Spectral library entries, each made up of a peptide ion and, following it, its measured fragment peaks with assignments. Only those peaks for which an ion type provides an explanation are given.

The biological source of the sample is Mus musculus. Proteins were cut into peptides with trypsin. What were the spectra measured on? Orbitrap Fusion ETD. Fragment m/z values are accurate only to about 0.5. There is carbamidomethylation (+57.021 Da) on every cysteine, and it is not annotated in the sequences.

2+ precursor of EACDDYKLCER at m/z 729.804
#1 343.04 (int. 5) b3-H2O+
#2 464.09 (int. 11) y3+
#3 573.04 (int. 11) b5-H2O+
#4 577.27 (int. 18) y4+
#5 578.28 (int. 4) y4+ 13C
#6 629.86 (int. 16) y9++
#7 665.55 (int. 14) y10++
#8 705.38 (int. 17) y5+
#9 706.38 (int. 7) y5+ 13C
#10 721.01 (int. 100) parent-H2O++
#11 754.23 (int. 3) b6+
#12 868.39 (int. 22) y6+
#13 869.38 (int. 8) y6+ 13C
#14 977.41 (int. 4) b8-H2O+
#15 983.49 (int. 10) y7+
#16 984.33 (int. 4) y7+ 13C
#17 1098.39 (int. 8) y8+
#18 1099.44 (int. 4) y8+ 13C
#19 1258.46 (int. 4) y9+
Est. probability: 0.99

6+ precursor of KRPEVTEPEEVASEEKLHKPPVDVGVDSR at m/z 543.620
#1 262.14 (int. 17) y2+
#2 356.25 (int. 10) b6++
#3 377.18 (int. 12) y3+
#4 420.85 (int. 22) b7++
#5 469.38 (int. 19) b8++
#6 476.30 (int. 7) y4+
#7 533.46 (int. 40) y5+
#8 598.46 (int. 100) b10++
#9 631.56 (int. 62) y17+++
#10 648.03 (int. 36) b11++
#11 655.15 (int. 88) y18+++
#12 688.14 (int. 41) y19+++
#13 731.49 (int. 72) y20+++
Est. probability: 0.99

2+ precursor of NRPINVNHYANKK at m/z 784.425
#1 460.29 (int. 14) y4+
#2 623.22 (int. 17) y5+
#3 694.26 (int. 48) b6+
#4 695.36 (int. 29) b6+ 13C
#5 711.51 (int. 100) b12++
#6 808.41 (int. 22) b7+
#7 874.36 (int. 10) y7+
#8 945.46 (int. 14) b8+
#9 1108.51 (int. 31) b9+
#10 1109.46 (int. 17) b9+ 13C
#11 1179.59 (int. 22) b10+
#12 1180.54 (int. 10) b10+ 13C
#13 1293.59 (int. 14) b11+
#14 1297.69 (int. 21) y11+
#15 1298.83 (int. 9) y11+ 13C
Est. probability: 0.99

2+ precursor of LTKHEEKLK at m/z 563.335
#1 343.12 (int. 2) b3+
#2 388.26 (int. 4) y3+
#3 456.17 (int. 8) y7++
#4 462.27 (int. 10) b4-H2O+
#5 506.89 (int. 20) y8++
#6 517.33 (int. 8) y4+
#7 554.43 (int. 100) parent-H2O++
#8 609.29 (int. 8) b5+
#9 628.30 (int. 3) y5-H2O+
#10 646.31 (int. 11) y5+
#11 738.32 (int. 8) b6+
#12 783.43 (int. 46) y6+
#13 784.44 (int. 17) y6+ 13C
#14 866.43 (int. 7) b7+
#15 867.43 (int. 3) b7+ 13C
#16 911.45 (int. 6) y7+
#17 961.53 (int. 6) b8-H2O+
#18 979.48 (int. 18) b8+
#19 980.57 (int. 7) b8+ 13C
Est. probability: 0.99

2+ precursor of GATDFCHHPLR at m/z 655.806
#1 385.20 (int. 69) y3+
#2 483.64 (int. 36) y7++
#3 522.30 (int. 50) y4+
#4 523.33 (int. 18) y4+ 13C
#5 541.23 (int. 15) y8++
#6 591.94 (int. 66) y9++
#7 627.25 (int. 27) y10++
#8 647.00 (int. 100) parent-H2O++
#9 789.26 (int. 31) b7+
#10 790.22 (int. 12) b7+ 13C
#11 819.39 (int. 13) y6+
#12 926.31 (int. 68) b8+
#13 927.31 (int. 38) b8+ 13C
#14 1136.46 (int. 15) b10+
#15 1137.44 (int. 11) b10+ 13C
Est. probability: 0.99